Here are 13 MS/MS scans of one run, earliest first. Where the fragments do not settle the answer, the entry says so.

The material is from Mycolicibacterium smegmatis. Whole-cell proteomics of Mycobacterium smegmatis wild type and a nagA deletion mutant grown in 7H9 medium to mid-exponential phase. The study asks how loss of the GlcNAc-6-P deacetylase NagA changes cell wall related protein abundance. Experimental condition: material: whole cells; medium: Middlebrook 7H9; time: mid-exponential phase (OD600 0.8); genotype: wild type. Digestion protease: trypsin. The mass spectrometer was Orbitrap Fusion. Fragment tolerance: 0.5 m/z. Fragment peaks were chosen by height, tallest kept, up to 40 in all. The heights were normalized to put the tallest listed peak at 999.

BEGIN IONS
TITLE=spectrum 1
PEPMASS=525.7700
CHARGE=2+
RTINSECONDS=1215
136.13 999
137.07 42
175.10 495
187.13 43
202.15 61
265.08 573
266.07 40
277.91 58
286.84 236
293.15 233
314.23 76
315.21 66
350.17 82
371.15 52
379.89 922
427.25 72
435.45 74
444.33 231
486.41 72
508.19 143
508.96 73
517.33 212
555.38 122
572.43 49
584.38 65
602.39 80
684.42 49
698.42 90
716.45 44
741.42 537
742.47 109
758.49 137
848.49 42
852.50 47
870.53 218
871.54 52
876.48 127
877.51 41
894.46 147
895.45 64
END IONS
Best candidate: YEGEQIRR
Confidence in the match: secure, 99%
Modified residues: none
Precursor mass error: +0.0 ppm
Cleavages seen: 5 of 7
Observed mass: 1049.525 Da
Peak labels: 175.10 (y1); 444.33 (y3); 572.43 (y4); 286.84 (y4 2+); 758.49 (y6); 379.89 (y6 2+); 293.15 (b2); 350.17 (b3); 876.48 (b7); 314.23 (y2-NH3); 427.25 (y3-NH3); 555.38 (y4-NH3); 684.42 (y5-NH3); 741.42 (y6-NH3); 870.53 (y7-NH3); 265.08 (a2); 848.49 (a7); 742.47 (y6-NH3 M+1); 871.54 (y7-NH3 M+1); 877.51 (b7 M+1)

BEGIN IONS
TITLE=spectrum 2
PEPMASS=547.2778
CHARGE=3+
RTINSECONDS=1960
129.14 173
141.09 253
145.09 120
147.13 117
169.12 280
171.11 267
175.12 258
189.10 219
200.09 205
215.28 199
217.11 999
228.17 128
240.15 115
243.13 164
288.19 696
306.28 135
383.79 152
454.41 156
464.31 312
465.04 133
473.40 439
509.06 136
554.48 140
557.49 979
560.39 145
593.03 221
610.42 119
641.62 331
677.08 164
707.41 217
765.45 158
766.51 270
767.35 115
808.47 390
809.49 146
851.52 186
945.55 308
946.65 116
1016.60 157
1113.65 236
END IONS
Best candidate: TDAAPAPAHTFSQGIR
Confidence in the match: secure, 99%
Modified residues: none
Precursor mass error: +0.1 ppm
Cleavages seen: 10 of 15
Observed mass: 1638.812 Da
Peak labels: 175.12 (y1); 560.39 (y5); 707.41 (y6); 808.47 (y7); 945.55 (y8); 1016.60 (y9); 509.06 (y9 2+); 1113.65 (y10); 557.49 (y10 2+); 593.03 (y11 2+); 641.62 (y12 2+); 217.11 (b2); 464.31 (y8-H2O 2+); 189.10 (a2); 288.19 (b3 or y2); 473.40 (y4 or y8 2+); 677.08 (y13 2+ or b14 2+); 809.49 (y7 M+1); 946.65 (y8 M+1)

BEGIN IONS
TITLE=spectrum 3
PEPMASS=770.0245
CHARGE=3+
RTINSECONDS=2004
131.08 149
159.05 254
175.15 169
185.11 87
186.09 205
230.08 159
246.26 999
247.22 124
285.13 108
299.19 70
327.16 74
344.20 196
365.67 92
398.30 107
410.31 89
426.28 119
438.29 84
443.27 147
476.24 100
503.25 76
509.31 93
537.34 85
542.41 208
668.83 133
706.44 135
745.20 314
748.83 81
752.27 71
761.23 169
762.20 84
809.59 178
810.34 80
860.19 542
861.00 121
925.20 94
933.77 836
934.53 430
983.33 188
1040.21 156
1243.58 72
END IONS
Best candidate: SAANVFTEGSYTEPHREADAR
Confidence in the match: secure, 99%
Modified residues: none
Precursor mass error: +0.0 ppm
Cleavages seen: 10 of 20
Observed mass: 2307.052 Da
Peak labels: 175.15 (y1); 246.26 (y2); 476.24 (y8 2+); 745.20 (y13 2+); 809.59 (y14 2+); 860.19 (y15 2+); 933.77 (y16 2+); 983.33 (y17 2+); 1040.21 (y18 2+); 159.05 (b2); 230.08 (b3); 344.20 (b4); 443.27 (b5); 327.16 (b4-NH3); 426.28 (b5-NH3); 131.08 (a2)

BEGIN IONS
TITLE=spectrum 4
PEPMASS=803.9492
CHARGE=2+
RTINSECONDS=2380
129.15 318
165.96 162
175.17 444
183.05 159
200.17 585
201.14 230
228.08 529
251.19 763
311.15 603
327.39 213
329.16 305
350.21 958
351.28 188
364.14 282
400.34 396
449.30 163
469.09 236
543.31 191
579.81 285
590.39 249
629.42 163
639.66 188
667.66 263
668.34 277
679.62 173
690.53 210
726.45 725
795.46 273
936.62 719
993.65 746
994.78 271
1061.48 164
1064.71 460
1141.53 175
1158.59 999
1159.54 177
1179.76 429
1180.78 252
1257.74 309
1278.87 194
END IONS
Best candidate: NLTVDAGPLPTKPGAR
Confidence in the match: secure, 99%
Modified residues: none
Precursor mass error: -0.0 ppm
Cleavages seen: 10 of 15
Observed mass: 1605.884 Da
Peak labels: 175.17 (y1); 400.34 (y4); 629.42 (y6); 726.45 (y7); 936.62 (y9); 469.09 (y9 2+); 993.65 (y10); 1064.71 (y11); 1179.76 (y12); 590.39 (y12 2+); 1278.87 (y13); 690.53 (y14 2+); 228.08 (b2); 329.16 (b3); 543.31 (b5); 311.15 (b3-H2O); 200.17 (a2); 994.78 (y10 M+1); 1180.78 (y12 M+1)

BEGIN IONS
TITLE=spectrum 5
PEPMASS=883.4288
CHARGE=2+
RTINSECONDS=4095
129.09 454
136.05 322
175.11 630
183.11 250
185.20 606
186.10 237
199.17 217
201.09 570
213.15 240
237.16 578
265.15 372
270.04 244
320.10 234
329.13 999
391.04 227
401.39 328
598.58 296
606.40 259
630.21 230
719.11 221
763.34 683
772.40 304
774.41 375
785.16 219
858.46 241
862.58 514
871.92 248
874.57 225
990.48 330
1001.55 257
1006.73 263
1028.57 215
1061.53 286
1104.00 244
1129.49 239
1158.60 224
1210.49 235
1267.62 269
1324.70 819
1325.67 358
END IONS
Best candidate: AEQLGGGYQVSSWVER
Confidence in the match: secure, 99%
Modified residues: none
Precursor mass error: -0.0 ppm
Cleavages seen: 9 of 15
Observed mass: 1764.843 Da
Peak labels: 175.11 (y1); 763.34 (y6); 862.58 (y7); 990.48 (y8); 1210.49 (y10); 1267.62 (y11); 1324.70 (y12); 201.09 (b2); 329.13 (b3); 183.11 (b2-H2O); 874.57 (prec-H2O 2+); 136.05 (immonium Y); 1325.67 (y12 M+1)

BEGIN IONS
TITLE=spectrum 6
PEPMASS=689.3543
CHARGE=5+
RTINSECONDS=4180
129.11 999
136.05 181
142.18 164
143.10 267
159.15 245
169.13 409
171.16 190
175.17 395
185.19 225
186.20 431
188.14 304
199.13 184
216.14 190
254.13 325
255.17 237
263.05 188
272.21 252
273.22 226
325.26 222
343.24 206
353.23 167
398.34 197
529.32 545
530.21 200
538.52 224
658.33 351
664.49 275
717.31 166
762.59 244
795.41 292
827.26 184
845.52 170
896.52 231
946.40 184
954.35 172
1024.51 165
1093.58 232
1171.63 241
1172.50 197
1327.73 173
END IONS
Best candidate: TLTTLREDETM[+15.9949]LVQSGKPVGVFQTHEWAPR
Confidence in the match: probable, 90%
Modified residues: oxidation on M11
Precursor mass error: +0.0 ppm
Cleavages seen: 11 of 29
Observed mass: 3441.735 Da
Peak labels: 175.17 (y1); 272.21 (y2); 343.24 (y3); 529.32 (y4); 658.33 (y5); 795.41 (y6); 398.34 (y6 2+); 896.52 (y7); 1024.51 (y8); 1171.63 (y9); 1327.73 (y11); 664.49 (y11 2+); 762.59 (y13 2+); 254.13 (y2-H2O); 325.26 (y3-H2O); 159.15 (immonium W); 530.21 (y4 M+1); 1172.50 (y9 M+1)

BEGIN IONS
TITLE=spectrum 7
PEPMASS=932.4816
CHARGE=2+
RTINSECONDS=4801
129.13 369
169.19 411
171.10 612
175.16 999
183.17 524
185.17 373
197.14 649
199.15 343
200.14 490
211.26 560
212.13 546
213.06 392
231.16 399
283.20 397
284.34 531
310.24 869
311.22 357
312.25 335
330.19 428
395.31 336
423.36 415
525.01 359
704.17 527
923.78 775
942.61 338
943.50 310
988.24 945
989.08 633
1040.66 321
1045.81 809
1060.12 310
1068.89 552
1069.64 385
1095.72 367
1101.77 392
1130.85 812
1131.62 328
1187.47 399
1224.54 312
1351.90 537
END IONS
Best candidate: GALSESAAEILAEAGYRR
Confidence in the match: uncertain, 60%
Observed mass: 1862.949 Da
Peak labels: 175.16 (y1); 525.01 (y9 2+); 704.17 (y13 2+); 129.13 (b2); 923.78 (prec-H2O 2+)

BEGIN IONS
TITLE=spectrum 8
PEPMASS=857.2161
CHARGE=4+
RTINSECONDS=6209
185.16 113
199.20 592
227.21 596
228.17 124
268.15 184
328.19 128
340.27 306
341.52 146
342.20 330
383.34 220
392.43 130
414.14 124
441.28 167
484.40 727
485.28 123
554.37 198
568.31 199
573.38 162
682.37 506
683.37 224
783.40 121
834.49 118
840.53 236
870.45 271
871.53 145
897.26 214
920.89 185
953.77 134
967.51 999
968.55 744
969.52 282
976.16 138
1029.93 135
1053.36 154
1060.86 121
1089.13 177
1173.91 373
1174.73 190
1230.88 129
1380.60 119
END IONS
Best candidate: LIILDVPDDKIDELRAGLDALGLPSTPSHWR
Confidence in the match: probable, 90%
Modified residues: none
Precursor mass error: -0.0 ppm
Cleavages seen: 10 of 30
Observed mass: 3424.835 Da
Peak labels: 682.37 (y5); 783.40 (y6); 392.43 (y6 2+); 870.45 (y7); 967.51 (y8); 484.40 (y8 2+); 1380.60 (y25 2+); 920.89 (y25 3+); 953.77 (y26 3+); 227.21 (b2); 340.27 (b3); 1053.36 (b19 2+); 1173.91 (b22 2+); 199.20 (a2); 568.31 (b5 or y4-NH3); 683.37 (y5 M+1); 871.53 (y7 M+1); 968.55 (y8 M+1)

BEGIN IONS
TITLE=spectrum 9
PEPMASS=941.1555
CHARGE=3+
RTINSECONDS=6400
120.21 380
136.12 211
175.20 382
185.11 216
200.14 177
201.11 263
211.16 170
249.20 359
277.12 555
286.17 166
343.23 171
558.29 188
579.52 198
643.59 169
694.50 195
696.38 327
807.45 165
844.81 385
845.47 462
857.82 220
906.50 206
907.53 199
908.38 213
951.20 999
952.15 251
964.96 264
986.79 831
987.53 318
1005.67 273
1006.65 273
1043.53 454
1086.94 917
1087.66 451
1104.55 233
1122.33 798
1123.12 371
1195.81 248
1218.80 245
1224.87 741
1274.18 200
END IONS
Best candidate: TATFAHEFGAALSVADQVVVLDVYAAR
Confidence in the match: probable, 90%
Modified residues: none
Precursor mass error: +0.0 ppm
Cleavages seen: 7 of 26
Observed mass: 2820.445 Da
Peak labels: 175.20 (y1); 579.52 (y5); 694.50 (y6); 807.45 (y7); 906.50 (y8); 1005.67 (y9); 211.16 (b4 2+); 1122.33 (b22 2+); 1104.55 (b11 or y10); 120.21 (immonium F); 136.12 (immonium Y)

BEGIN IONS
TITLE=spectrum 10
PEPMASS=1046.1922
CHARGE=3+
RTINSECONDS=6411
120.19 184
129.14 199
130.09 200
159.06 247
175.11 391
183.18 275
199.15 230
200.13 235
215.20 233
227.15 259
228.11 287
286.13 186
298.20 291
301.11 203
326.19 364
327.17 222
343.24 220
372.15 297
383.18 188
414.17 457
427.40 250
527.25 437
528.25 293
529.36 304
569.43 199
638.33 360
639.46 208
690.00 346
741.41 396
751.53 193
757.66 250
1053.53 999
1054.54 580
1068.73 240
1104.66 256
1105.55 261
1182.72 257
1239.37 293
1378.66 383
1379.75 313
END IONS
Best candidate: INPEALGNM[+15.9949]LSAFVAITPLDPSQPDDAPAR
Confidence in the match: probable, 90%
Modified residues: oxidation on M9
Precursor mass error: +0.0 ppm
Cleavages seen: 9 of 29
Observed mass: 3135.555 Da
Peak labels: 175.11 (y1); 343.24 (y3); 414.17 (y4); 529.36 (y5); 741.41 (y7); 1053.53 (y10); 527.25 (y10 2+); 1378.66 (y13); 690.00 (y13 2+); 228.11 (b2); 638.33 (b6); 326.19 (y3-NH3); 200.13 (a2); 120.19 (immonium F); 1054.54 (y10 M+1); 1379.75 (y13 M+1)

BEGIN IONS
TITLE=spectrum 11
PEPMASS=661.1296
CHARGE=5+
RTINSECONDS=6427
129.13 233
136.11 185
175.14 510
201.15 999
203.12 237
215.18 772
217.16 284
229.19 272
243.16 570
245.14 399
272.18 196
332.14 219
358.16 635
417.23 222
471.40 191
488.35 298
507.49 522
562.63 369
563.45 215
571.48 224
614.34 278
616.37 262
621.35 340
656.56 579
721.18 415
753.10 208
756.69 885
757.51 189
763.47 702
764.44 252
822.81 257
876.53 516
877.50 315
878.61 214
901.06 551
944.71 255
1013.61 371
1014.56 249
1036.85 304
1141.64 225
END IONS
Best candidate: IEDLMSDELGKADELMAEAVQHLFQAGGKR
Confidence in the match: secure, 99%
Modified residues: none
Precursor mass error: -0.1 ppm
Cleavages seen: 15 of 29
Observed mass: 3300.612 Da
Peak labels: 175.14 (y1); 417.23 (y4); 488.35 (y5); 616.37 (y6); 763.47 (y7); 876.53 (y8); 1013.61 (y9); 507.49 (y9 2+); 1141.64 (y10); 571.48 (y10 2+); 656.56 (y12 2+); 756.69 (y14 2+); 753.10 (y21 3+); 901.06 (y25 3+); 944.71 (y26 3+); 243.16 (b2); 358.16 (b3); 215.18 (a2); 764.44 (y7 M+1); 877.50 (y8 M+1); 1014.56 (y9 M+1)

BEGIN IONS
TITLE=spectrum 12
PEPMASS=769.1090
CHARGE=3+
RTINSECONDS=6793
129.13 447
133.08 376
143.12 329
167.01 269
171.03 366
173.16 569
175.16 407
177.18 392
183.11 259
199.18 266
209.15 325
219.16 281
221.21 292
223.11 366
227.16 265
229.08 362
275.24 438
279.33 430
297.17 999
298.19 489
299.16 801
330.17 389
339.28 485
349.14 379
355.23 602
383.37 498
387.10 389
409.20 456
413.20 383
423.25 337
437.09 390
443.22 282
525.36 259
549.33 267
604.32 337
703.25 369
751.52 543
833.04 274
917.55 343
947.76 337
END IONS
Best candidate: LGQLLVEHKADLATLVTVEAGK
Confidence in the match: probable, 90%
Modified residues: none
Precursor mass error: -0.1 ppm
Cleavages seen: 8 of 21
Observed mass: 2304.305 Da
Peak labels: 275.24 (y3); 604.32 (y6); 703.25 (y7); 917.55 (y9); 947.76 (y18 2+); 171.03 (b2); 299.16 (b3); 525.36 (b5); 129.13 (y1-H2O); 143.12 (a2)

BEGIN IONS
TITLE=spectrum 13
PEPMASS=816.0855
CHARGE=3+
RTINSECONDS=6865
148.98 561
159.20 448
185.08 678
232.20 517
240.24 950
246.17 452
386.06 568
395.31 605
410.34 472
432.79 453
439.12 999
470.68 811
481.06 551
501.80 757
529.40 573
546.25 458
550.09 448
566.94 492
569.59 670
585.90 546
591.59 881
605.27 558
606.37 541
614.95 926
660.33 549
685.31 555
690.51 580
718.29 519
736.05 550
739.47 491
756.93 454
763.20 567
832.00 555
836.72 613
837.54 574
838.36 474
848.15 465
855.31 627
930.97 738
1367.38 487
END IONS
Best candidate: LSQGTVVVEVDTSGTVDVEAERR
Confidence in the match: probable, 90%
Modified residues: none
Precursor mass error: -0.0 ppm
Cleavages seen: 6 of 22
Observed mass: 2445.235 Da
Peak labels: 718.29 (y13 2+); 832.00 (y15 2+); 930.97 (y17 2+); 386.06 (b4); 685.31 (b7); 614.95 (b12 2+); 660.33 (y5 or y12 2+)